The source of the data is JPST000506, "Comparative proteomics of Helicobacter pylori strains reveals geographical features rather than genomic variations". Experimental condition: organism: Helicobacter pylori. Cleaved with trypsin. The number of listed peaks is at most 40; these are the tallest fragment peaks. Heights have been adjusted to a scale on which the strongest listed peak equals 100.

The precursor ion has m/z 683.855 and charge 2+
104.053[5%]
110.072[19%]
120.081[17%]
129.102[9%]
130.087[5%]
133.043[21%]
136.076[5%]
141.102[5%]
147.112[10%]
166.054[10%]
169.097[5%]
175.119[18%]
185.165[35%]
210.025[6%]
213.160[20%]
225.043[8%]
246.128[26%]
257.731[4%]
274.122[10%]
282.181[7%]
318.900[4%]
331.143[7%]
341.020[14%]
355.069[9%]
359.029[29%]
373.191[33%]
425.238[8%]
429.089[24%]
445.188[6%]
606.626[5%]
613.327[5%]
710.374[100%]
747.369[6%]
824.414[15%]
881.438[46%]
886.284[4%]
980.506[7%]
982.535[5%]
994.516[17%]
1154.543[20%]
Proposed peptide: VIC(cam)LGNPPFGHR
Probability correct: 0.99
PTMs: carbamidomethylation on C3
Formula: C61H95N19O15S
Theoretical neutral mass: 1365.6976 Da
Bonds covered: 7 of 11
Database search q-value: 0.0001
Precursor neutral mass: 1365.695 Da
Order taken from the database: V1-I2, P8-H11
Peak annotations: 710.374 = y6, 881.438 = y8, 185.165 = a2, 373.191 = b3, 246.128 = int. IC(cam)-28, 133.043 = imm(C(cam)), 1154.543 = y10, 213.160 = b2, 110.072 = imm(H), 175.119 = y1, 120.081 = imm(F), 994.516 = y9, 824.414 = y7, 274.122 = int. IC(cam), 331.143 = int. C(cam)LG, 980.506 = b9-18, 445.188 = int. C(cam)LGN, 613.327 = y5